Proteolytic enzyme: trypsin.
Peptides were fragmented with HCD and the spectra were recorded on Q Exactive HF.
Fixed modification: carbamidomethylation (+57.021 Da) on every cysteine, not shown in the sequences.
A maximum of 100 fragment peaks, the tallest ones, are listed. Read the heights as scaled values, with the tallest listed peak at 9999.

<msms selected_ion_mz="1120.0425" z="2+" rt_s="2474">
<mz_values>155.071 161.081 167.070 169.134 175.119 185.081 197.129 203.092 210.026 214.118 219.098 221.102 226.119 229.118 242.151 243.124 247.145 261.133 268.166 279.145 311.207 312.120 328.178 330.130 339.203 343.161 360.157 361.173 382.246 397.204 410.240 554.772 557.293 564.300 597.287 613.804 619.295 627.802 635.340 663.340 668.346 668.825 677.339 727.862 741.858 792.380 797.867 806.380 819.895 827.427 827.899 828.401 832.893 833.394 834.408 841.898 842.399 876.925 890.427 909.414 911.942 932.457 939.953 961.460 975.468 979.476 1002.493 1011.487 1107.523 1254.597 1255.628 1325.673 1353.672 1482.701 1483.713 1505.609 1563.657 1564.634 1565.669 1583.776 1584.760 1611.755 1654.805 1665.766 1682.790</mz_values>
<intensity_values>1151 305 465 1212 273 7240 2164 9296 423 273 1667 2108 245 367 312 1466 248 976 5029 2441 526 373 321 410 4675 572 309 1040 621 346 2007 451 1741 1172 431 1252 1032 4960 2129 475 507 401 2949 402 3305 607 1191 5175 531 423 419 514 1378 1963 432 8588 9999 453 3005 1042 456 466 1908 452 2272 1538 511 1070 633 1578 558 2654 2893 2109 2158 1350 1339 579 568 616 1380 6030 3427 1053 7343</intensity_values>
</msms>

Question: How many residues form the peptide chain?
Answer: Residues: 22.

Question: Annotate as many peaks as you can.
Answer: 219.098 is y2 +AE, 361.173 is y4 +AA, 557.293 is y6 +PV, 328.178 is b3 +GRN, 564.300 is b5 +HV, 635.340 is b6 +A, 979.476 is b10, 1107.523 is b11 +Q, 1254.597 is b12 +F, 627.802 is b12(2+), 1353.672 is b13 +V, 677.339 is b13(2+), 1482.701 is b14 +E, 741.858 is b14(2+), 1611.755 is b15 +E, 806.380 is b15(2+), 1682.790 is b16 +A, 841.898 is b16(2+), 890.427 is b17(2+) +P, 939.953 is b18(2+) +V, 975.468 is b19(2+) +A, 343.161 is y4-H2O, 833.394 is b9-NH3, 961.460 is b10-H2O, 619.295 is b12-NH3(2+), 668.825 is b13-NH3(2+), 797.867 is b15-NH3(2+), 1665.766 is b16-NH3, 832.893 is b16-H2O(2+), 1002.493 is b20-NH3(2+), 1325.673 is a13, 1654.805 is a16, 169.134 is internal-PV-CO, 197.129 is internal-PV, 214.118 is internal-AAA, 229.118 is internal-VE, 242.151 is internal-VAA, 247.145 is internal-FV, 268.166 is internal-APV, 312.120 is internal-EEA-H2O, 330.130 is internal-EEA, 339.203 is internal-APVA, 410.240 is internal-PVAAA, 842.399 is b16(2+) iso1, 1483.713 is b14 iso1

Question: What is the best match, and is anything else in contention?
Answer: GRNHVAGGTEQFVEEAPVAAAE
Estimated probability: 99%
Other candidates: none found

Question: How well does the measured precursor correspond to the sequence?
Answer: Error +1.8 ppm vs. calculated m/z 1120.0405.